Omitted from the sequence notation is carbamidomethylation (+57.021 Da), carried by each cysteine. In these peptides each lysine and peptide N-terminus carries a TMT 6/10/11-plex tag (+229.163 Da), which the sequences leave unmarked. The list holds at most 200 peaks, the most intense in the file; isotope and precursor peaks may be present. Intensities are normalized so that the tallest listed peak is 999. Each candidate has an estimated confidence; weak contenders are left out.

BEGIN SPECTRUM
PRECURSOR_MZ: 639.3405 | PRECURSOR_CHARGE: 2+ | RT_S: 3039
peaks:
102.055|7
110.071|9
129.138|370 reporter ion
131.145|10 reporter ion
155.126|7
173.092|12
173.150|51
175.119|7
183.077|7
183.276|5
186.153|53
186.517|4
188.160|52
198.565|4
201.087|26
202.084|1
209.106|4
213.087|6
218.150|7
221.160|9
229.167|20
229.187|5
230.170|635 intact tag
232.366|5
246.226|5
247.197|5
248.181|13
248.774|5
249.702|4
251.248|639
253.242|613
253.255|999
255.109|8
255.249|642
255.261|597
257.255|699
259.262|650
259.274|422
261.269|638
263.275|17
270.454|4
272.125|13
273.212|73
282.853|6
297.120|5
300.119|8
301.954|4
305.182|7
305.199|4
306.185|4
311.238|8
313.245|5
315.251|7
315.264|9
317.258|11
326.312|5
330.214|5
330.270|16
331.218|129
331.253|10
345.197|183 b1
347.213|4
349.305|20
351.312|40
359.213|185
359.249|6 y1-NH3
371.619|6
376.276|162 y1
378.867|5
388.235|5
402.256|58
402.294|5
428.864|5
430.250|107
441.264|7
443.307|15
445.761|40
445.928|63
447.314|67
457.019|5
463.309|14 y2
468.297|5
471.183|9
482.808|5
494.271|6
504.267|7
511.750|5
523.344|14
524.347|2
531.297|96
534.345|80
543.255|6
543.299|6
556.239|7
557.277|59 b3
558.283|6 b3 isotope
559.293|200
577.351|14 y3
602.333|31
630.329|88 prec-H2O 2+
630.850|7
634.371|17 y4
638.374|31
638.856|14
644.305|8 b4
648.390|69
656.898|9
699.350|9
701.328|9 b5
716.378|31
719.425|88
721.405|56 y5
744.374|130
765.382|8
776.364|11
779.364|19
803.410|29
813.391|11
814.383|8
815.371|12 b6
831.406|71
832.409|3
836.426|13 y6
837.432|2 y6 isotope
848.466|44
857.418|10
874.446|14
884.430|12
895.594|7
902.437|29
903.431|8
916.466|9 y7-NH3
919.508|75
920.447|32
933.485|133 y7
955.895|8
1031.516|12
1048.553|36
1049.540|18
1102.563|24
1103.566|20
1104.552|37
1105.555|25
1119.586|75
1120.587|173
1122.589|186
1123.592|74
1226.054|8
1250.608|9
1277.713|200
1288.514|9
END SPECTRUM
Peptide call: DPDSGNSK
Reliability: probable
Other contenders: none close
PTMs: only the fixed ones | Theoretical neutral mass: 1276.6665 Da | Precursor mass error: -0.0 ppm | Cleavages seen: 7 of 7 | Neutral mass: 1276.666 Da

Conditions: Biological source: Mytilus galloprovincialis. Sample conditions: material: oocytes; multiplexed conditions: seawater control, DMSO 1.5 M, ethylene glycol 1.5 M, each cryoprotectant with flash freezing or monitored slow freezing; fraction: 1. Proteins were cut into peptides with trypsin. The spectra were recorded on LTQ Orbitrap Elite.